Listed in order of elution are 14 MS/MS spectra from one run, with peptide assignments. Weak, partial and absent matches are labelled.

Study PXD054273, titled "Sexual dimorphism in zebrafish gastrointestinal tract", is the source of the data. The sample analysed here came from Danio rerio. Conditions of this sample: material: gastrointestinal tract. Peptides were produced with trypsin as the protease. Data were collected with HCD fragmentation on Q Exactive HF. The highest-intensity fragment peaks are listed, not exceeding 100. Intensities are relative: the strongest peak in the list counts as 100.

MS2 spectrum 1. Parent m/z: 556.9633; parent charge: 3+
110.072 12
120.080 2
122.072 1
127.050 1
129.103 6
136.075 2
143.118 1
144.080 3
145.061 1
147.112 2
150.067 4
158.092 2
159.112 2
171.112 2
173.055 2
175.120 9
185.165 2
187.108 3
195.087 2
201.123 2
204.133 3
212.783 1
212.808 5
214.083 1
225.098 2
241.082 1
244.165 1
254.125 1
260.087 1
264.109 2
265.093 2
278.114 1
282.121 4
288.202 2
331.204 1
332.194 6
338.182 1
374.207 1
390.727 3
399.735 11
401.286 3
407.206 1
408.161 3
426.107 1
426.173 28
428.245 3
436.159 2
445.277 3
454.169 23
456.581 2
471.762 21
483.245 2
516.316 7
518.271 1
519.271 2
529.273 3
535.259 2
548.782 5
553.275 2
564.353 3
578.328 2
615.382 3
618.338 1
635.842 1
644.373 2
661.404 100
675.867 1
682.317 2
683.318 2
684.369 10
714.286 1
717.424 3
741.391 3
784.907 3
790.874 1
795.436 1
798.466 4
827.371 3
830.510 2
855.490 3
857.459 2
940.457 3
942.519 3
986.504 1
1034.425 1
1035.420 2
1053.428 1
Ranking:
  VSNPDSTHIEAKLTR selected as M+1, 90%
Bonds covered: 8 of 14
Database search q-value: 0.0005
Labelled peaks: 110.072 [immonium H]; 158.092 [y1-NH3+]; 159.112 [a2+]; 175.120 [y1+]; 187.108 [b2+]; 456.581 [y12+++]; 578.328 [y10++]; 635.842 [y11++]; 684.369 [y12++]; 717.424 [y6+]; 741.391 [y13++]; 784.907 [y14++]; 830.510 [y7+]

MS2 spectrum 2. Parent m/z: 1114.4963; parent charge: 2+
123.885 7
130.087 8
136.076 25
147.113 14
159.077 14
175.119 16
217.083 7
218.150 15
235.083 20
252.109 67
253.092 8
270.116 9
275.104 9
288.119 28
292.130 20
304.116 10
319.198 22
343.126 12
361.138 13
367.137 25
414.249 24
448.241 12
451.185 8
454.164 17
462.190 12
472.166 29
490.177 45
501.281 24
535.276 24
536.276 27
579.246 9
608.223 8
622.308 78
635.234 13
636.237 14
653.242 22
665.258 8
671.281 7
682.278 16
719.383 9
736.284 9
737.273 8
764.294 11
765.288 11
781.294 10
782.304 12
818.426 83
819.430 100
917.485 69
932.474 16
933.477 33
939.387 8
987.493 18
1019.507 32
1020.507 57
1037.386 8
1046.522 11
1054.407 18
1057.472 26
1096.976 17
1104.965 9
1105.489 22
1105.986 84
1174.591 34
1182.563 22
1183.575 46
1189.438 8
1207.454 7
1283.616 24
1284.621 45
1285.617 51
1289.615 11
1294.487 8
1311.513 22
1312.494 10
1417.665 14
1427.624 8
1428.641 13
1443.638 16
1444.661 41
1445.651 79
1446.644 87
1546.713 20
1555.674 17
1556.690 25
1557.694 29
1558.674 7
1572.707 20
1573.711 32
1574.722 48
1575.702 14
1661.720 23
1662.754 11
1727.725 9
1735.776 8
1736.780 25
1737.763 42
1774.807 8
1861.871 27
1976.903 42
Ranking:
  NHN[Deamidated]SIDEQDQEPTAFSPAAR, 99%
Bonds covered: 15 of 19
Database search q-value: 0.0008
Labelled peaks: 175.119 [y1+]; 235.083 [b2-NH3+]; 252.109 [b2+]; 367.137 [b3+]; 414.249 [y4+]; 454.164 [b4+]; 501.281 [y5+]; 665.258 [b6-NH3+]; 682.278 [b6+]; 719.383 [y7+]; 782.304 [b14-NH3++]; 917.485 [y9+]; 939.387 [b8+]; 1037.386 [b9-NH3+]; 1046.522 [y10+]; 1054.407 [b9+]; 1057.472 [y19++]; 1105.489 [parent-H2O++]; 1105.986 [parent-NH3++]; 1174.591 [y11+]; 1289.615 [y12+]; 1294.487 [b11-NH3+]; 1311.513 [b11+]; 1417.665 [y13+]; 1546.713 [y14+]; 1661.720 [y15+]; 1727.725 [b15+]; 1774.807 [y16+]; 1861.871 [y17+]; 1976.903 [y18+]

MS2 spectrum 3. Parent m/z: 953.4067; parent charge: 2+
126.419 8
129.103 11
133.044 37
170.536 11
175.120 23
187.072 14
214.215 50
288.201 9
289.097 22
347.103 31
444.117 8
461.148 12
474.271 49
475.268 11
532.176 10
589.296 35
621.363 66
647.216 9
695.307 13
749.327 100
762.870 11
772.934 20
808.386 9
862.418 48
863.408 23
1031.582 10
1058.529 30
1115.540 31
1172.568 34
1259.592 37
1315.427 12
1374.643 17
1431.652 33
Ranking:
  DAC[Carbamidomethyl]QGDSGGPVIC[Carbamidomethyl]N[Deamidated]GELR, 99%
Bonds covered: 14 of 17
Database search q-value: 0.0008
Labelled peaks: 133.044 [immonium C(cam)]; 175.120 [y1+]; 187.072 [b2+]; 288.201 [y2+]; 289.097 [internal C[Carbamidomethyl]Q]; 347.103 [b3+]; 461.148 [internal C[Carbamidomethyl]QGD]; 474.271 [y4+]; 532.176 [b5+]; 589.296 [y5+]; 647.216 [b6+]; 749.327 [y6+]; 862.418 [y7+]; 1058.529 [y9+]; 1115.540 [y10+]; 1172.568 [y11+]; 1259.592 [y12+]; 1374.643 [y13+]; 1431.652 [y14+]

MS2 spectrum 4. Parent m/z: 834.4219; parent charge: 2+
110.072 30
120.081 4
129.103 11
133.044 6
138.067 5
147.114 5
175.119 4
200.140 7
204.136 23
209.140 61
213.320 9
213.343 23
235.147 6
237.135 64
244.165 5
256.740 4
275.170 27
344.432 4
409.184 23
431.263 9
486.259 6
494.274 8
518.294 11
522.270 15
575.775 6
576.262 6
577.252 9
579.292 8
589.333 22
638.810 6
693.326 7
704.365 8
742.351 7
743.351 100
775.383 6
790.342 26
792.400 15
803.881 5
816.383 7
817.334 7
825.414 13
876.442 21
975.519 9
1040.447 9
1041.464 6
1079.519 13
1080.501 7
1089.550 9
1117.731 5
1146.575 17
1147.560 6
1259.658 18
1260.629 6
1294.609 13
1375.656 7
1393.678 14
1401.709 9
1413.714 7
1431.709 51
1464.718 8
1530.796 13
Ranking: unknown

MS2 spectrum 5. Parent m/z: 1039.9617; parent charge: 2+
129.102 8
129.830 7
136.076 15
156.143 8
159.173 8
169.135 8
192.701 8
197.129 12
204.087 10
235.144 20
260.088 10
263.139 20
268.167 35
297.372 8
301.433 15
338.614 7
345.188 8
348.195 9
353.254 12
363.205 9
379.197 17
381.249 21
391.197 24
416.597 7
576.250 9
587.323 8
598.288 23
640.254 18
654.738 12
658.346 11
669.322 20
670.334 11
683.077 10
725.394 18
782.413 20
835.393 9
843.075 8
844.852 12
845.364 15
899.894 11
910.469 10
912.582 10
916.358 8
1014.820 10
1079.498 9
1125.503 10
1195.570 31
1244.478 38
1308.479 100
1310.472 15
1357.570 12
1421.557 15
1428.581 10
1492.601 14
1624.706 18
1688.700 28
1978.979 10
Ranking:
  YVQPVALPN[Ammonia-loss]GC[Carbamidomethyl]AADGTM[Oxidation]C[Carbamidomethyl]R, 35%
  other, 65%
Labelled peaks: 136.076 [immonium Y]; 235.144 [a2+]; 263.139 [b2+]; 268.167 [internal PVA]; 363.205 [a3+]; 379.197 [internal ALPN[Ammonia-loss]]; 381.249 [internal PVAL]; 391.197 [b3+]; 587.323 [b5+]; 640.254 [y5+]; 654.738 [y12++]; 658.346 [b6+]; 844.852 [y16++]; 899.894 [y17-H2O++]; 1244.478 [y12-CH4SO+]; 1308.479 [y12+]; 1421.557 [y13+]; 1492.601 [y14+]; 1688.700 [y16+]

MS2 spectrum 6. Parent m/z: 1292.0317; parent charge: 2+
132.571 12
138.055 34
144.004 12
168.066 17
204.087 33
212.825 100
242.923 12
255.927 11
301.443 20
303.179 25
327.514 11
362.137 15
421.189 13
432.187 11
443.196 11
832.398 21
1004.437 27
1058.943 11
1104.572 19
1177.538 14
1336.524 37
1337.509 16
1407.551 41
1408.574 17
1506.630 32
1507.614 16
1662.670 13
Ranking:
  ETMVC[Carbamidomethyl]AGGDGVVAGC[Carbamidomethyl]N[Deamidated]GDSGGPLNC[Carbamidomethyl]K, 90%
Bonds covered: 7 of 25
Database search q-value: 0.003
Labelled peaks: 362.137 [b3+]; 421.189 [y3+]; 443.196 [b4-H2O+]; 832.398 [y8+]; 1004.437 [y10+]; 1336.524 [y13+]; 1407.551 [y14+]; 1506.630 [y15+]

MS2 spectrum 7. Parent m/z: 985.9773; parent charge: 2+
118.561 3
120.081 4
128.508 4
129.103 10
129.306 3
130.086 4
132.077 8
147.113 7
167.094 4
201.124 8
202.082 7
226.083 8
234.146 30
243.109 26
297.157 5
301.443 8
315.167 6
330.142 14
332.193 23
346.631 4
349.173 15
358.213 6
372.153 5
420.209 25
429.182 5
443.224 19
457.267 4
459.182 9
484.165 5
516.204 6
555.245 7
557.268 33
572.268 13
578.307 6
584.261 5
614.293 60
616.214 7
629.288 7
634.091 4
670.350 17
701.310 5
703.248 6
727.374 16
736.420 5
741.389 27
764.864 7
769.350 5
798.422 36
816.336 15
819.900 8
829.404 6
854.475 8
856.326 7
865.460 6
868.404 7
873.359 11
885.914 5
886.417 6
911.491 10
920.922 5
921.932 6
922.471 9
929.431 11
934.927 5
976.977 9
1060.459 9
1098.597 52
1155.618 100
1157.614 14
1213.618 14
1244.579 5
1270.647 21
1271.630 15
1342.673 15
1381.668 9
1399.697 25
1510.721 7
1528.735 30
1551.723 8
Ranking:
  ISNQEEDPFIAIH[Carbamidomethyl]ADSK, 70%
  other, 30%
Labelled peaks: 120.081 [immonium F]; 129.103 [y1-H2O+]; 130.086 [y1-NH3+]; 147.113 [y1+]; 201.124 [b2+]; 202.082 [internal SN]; 234.146 [y2+]; 243.109 [internal NQ]; 297.157 [b3-H2O+]; 315.167 [b3+]; 330.142 [internal SNQ]; 349.173 [y3+]; 358.213 [internal PFI]; 372.153 [internal NQE]; 420.209 [y4+]; 443.224 [b4+]; 459.182 [internal SNQE]; 555.245 [b5-NH3+]; 572.268 [b5+]; 578.307 [y10++]; 614.293 [y5+]; 701.310 [b6+]; 727.374 [y6+]; 764.864 [y13++]; 798.422 [y7+]; 816.336 [b7+]; 819.900 [y14-H2O++]; 885.914 [y15++]; 886.417 [y15++ isotope]; 911.491 [y8+]; 920.922 [y16-NH3++]; 929.431 [y16++]; 976.977 [parent-H2O++]; 1060.459 [b9+]; 1155.618 [y10+]; 1244.579 [b11+]; 1270.647 [y11+]; 1381.668 [y12-H2O+]; 1399.697 [y12+]; 1510.721 [y13-H2O+]; 1528.735 [y13+]; 1551.723 [b13+]

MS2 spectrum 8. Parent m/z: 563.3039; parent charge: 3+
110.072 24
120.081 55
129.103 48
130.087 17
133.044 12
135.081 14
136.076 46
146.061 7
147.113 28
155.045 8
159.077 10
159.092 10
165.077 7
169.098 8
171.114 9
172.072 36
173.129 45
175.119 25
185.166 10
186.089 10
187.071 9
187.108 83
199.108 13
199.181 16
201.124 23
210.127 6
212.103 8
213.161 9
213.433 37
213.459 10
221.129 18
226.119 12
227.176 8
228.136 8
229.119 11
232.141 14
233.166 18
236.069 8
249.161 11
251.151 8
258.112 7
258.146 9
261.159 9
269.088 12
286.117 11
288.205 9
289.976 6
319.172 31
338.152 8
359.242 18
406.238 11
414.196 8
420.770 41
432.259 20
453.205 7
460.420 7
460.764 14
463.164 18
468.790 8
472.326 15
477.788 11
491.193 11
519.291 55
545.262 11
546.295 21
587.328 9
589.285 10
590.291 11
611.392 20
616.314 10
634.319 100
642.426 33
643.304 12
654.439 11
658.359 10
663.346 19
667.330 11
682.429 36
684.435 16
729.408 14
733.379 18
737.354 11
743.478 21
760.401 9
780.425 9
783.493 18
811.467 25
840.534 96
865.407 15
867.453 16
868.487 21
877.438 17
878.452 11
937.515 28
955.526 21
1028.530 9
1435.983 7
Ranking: not identified

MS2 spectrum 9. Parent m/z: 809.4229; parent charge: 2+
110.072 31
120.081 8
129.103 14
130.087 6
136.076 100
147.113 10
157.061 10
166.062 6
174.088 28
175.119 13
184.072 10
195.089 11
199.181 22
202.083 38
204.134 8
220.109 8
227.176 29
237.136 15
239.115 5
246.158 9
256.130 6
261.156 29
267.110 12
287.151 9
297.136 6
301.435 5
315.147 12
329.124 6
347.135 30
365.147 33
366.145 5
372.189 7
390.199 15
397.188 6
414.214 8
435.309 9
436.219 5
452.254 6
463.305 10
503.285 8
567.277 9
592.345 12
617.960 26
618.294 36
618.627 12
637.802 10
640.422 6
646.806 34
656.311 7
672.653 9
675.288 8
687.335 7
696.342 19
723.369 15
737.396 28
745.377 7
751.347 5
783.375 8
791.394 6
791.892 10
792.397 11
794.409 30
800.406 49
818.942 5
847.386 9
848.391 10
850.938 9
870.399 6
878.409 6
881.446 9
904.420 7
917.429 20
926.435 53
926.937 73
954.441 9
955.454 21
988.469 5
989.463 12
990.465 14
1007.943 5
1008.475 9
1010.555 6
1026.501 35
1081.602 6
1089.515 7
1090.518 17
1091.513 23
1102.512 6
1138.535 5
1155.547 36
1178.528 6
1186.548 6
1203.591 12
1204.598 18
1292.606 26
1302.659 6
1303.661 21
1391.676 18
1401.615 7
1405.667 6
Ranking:
  IIVHEAW[Dioxidation]NSFTIR, 90%
Bonds covered: 6 of 12
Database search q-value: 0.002
Labelled peaks: 110.072 [immonium H]; 120.081 [immonium F]; 175.119 [y1+]; 199.181 [a2+]; 227.176 [b2+]; 435.309 [a4+]; 463.305 [b4+]; 592.345 [b5+]; 637.802 [y10-H2O++]; 646.806 [y10++]; 687.335 [y11-H2O++]; 696.342 [y11++]; 737.396 [y6+]; 881.446 [b7+]; 1026.501 [y8+]; 1155.547 [y9+]; 1292.606 [y10+]; 1391.676 [y11+]

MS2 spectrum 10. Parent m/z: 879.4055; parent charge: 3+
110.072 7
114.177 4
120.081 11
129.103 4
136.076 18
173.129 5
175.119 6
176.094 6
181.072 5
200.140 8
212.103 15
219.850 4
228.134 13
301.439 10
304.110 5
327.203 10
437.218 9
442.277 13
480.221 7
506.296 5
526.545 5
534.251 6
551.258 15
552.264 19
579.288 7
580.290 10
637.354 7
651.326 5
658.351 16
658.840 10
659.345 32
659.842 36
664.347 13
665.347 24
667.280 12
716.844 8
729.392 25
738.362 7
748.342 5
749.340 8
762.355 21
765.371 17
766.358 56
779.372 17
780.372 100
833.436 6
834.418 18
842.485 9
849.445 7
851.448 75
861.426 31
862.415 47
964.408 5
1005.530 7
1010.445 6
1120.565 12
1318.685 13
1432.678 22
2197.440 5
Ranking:
  LM[Oxidation]DSVNGGSSPYQYDYIASEPLGR selected as M+1, 90%
Bonds covered: 8 of 23
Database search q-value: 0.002
Labelled peaks: 136.076 [immonium Y]; 175.119 [y1+]; 442.277 [y4+]; 552.264 [y10-NH3++]; 658.351 [y6+]; 729.392 [y7+]; 779.372 [y13-NH3++]; 842.485 [y8+]; 964.408 [b10+]; 1005.530 [y9+]; 1120.565 [y10+]

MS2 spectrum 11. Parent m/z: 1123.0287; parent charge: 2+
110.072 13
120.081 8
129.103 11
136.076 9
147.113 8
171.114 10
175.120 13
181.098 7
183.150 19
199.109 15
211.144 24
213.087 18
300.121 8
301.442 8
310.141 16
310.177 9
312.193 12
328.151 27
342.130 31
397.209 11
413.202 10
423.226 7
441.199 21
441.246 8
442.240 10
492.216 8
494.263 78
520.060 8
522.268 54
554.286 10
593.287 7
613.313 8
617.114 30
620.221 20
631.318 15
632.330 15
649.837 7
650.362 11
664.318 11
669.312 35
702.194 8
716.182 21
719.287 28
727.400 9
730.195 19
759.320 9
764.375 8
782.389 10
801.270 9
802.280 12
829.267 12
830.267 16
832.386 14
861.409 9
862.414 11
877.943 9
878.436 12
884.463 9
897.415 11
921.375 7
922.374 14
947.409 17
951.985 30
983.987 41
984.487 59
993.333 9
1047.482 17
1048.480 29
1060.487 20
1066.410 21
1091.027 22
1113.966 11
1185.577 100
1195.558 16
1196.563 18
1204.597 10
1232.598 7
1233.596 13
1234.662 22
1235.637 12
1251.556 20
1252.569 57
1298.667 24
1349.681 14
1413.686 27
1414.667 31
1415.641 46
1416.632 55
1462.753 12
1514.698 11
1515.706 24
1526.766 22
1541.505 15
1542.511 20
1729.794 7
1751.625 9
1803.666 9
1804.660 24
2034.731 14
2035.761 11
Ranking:
  YDPDEVLDLPGM[Oxidation]SFKPSYR, 55%
  YDPDEVLDLP[Oxidation]GMSFKPSYR, 40%
Labelled peaks for the leading candidate: 120.081 [immonium F]; 136.076 [immonium Y]; 175.120 [y1+]; 342.130 [internal PDE]; 441.199 [internal PDEV]; 522.268 [y4+]; 554.286 [internal PDEVL]; 593.287 [y10++]; 620.221 [b5+]; 649.837 [y11++]; 650.362 [y5+]; 664.318 [internal PGM[Oxidation]SFK]; 669.312 [internal PDEVLD]; 719.287 [b6+]; 832.386 [b7+]; 862.414 [b15++]; 877.943 [y15++]; 884.463 [y7+]; 947.409 [b8+]; 951.985 [y17-CH4SO++]; 983.987 [y17++]; 984.487 [y17++ isotope]; 1060.487 [b9+]; 1091.027 [parent-CH4SO++]; 1185.577 [y10+]; 1196.563 [b11-H2O+]; 1234.662 [y11-CH4SO+]; 1298.667 [y11+]; 1349.681 [y12-CH4SO+]; 1413.686 [y12+]; 1526.766 [y13+]

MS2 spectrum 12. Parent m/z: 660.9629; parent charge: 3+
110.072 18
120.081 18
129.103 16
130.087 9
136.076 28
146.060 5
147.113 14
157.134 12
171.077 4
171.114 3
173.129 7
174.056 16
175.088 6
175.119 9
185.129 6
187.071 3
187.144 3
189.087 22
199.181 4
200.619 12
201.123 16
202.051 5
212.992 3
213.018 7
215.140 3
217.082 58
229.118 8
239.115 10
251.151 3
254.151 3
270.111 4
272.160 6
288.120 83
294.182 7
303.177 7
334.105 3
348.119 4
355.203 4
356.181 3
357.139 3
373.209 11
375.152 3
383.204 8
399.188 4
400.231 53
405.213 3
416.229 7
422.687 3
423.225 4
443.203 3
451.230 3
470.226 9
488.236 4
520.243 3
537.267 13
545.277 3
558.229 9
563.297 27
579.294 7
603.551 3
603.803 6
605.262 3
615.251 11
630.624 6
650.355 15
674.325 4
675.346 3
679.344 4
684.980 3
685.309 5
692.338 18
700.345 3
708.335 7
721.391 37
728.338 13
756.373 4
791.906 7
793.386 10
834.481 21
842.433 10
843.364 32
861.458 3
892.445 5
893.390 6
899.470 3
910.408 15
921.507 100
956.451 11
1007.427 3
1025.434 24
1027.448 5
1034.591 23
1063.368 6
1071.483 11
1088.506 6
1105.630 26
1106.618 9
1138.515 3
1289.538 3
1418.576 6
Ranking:
  THGFDGLDLDW[Dioxidation]EYPGAR, 90%
Bonds covered: 13 of 16
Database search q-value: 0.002
Labelled peaks: 110.072 [immonium H]; 120.081 [immonium F]; 136.076 [immonium Y]; 175.119 [y1+]; 200.619 [y4++]; 239.115 [b2+]; 303.177 [y3+]; 383.204 [y4-NH3+]; 400.231 [y4+]; 443.203 [b4+]; 558.229 [b5+]; 563.297 [y5+]; 615.251 [b6+]; 674.325 [y6-H2O+]; 692.338 [y6+]; 700.345 [a7+]; 728.338 [b7+]; 843.364 [b8+]; 893.390 [y7-NH3+]; 910.408 [y7+]; 956.451 [b9+]; 1007.427 [y8-H2O+]; 1025.434 [y8+]; 1071.483 [b10+]; 1138.515 [y9+]; 1289.538 [b11+]; 1418.576 [b12+]

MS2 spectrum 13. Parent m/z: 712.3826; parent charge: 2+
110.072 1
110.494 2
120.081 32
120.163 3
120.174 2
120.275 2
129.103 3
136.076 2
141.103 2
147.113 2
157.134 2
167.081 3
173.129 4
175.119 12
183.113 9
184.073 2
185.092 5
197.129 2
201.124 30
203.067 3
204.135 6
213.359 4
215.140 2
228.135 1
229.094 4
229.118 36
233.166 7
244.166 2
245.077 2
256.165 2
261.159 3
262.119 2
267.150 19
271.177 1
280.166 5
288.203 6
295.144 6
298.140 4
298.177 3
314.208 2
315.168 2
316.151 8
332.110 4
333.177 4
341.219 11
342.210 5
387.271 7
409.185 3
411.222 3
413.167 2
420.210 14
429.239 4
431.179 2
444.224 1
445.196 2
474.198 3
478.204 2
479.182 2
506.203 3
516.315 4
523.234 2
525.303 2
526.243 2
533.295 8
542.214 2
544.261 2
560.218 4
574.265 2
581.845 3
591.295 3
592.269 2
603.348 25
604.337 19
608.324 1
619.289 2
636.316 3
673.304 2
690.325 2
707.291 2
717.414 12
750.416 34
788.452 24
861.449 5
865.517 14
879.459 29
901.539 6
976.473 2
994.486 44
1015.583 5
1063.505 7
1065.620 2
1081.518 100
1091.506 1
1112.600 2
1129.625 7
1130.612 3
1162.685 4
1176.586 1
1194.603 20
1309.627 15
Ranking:
  FFNNLALALSE[Carbamidomethyl]K, 70%
  other, 30%
Labelled peaks: 120.081 [immonium F]; 129.103 [y1-H2O+]; 147.113 [y1+]; 256.165 [internal ALA]; 267.150 [a2+]; 295.144 [b2+]; 315.168 [y2-H2O+]; 316.151 [y2-NH3+]; 333.177 [y2+]; 409.185 [b3+]; 420.210 [y3+]; 506.203 [b4-NH3+]; 523.234 [b4+]; 533.295 [y4+]; 604.337 [y5+]; 608.324 [a5+]; 619.289 [b5-NH3+]; 636.316 [b5+]; 690.325 [b6-NH3+]; 717.414 [y6+]; 788.452 [y7+]; 901.539 [y8+]; 1015.583 [y9+]; 1112.600 [y10-NH3+]; 1129.625 [y10+]

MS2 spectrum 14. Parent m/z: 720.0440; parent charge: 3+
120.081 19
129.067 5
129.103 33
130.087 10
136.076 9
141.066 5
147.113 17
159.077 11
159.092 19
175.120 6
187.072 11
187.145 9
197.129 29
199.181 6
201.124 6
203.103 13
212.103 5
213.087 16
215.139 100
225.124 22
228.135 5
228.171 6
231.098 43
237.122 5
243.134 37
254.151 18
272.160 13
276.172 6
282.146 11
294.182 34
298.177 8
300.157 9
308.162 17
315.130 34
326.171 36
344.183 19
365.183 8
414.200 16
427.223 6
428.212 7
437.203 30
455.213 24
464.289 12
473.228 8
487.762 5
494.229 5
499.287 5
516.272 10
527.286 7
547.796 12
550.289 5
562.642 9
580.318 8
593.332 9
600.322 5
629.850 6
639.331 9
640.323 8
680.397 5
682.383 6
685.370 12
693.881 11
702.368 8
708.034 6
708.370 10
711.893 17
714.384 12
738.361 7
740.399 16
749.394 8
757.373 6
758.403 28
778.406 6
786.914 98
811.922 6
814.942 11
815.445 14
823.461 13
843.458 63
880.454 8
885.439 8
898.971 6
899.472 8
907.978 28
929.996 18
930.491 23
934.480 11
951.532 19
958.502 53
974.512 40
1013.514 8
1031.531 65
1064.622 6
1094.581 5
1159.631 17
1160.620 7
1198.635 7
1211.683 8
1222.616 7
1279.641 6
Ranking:
  ELTELGEQVKPH[Carbamidomethyl]FEGIFK, 75%
  other, 25%
Labelled peaks: 120.081 [immonium F]; 129.103 [y1-H2O+]; 130.087 [y1-NH3+]; 147.113 [y1+]; 159.077 [internal GE-CO]; 187.072 [internal GE]; 203.103 [internal TE-CO]; 213.087 [internal TE-H2O]; 215.139 [a2+]; 225.124 [b2-H2O+]; 228.135 [internal QV]; 228.171 [internal VK]; 231.098 [internal TE]; 243.134 [b2+]; 276.172 [y2-H2O+]; 282.146 [internal ELG-H2O]; 294.182 [y2+]; 300.157 [internal ELG]; 315.130 [internal GEQ]; 326.171 [b3-H2O+]; 344.183 [b3+]; 414.200 [internal GEQV]; 428.212 [internal LGEQ]; 455.213 [b4-H2O+]; 464.289 [y4+]; 473.228 [b4+]; 516.272 [y8++]; 580.318 [y9++]; 593.332 [y5+]; 629.850 [y10++]; 685.370 [y11-NH3++]; 693.881 [y11++]; 738.361 [internal PH[Carbamidomethyl]FEGI]; 740.399 [y6+]; 749.394 [y12-H2O++]; 758.403 [y12++]; 778.406 [y13-NH3++]; 786.914 [y13++]; 843.458 [y14++]; 898.971 [y15-H2O++]; 899.472 [y15-NH3++]; 907.978 [y15++]; 934.480 [y7+]; 958.502 [y16++]; 1013.514 [y8-H2O+]; 1031.531 [y8+]; 1159.631 [y9+]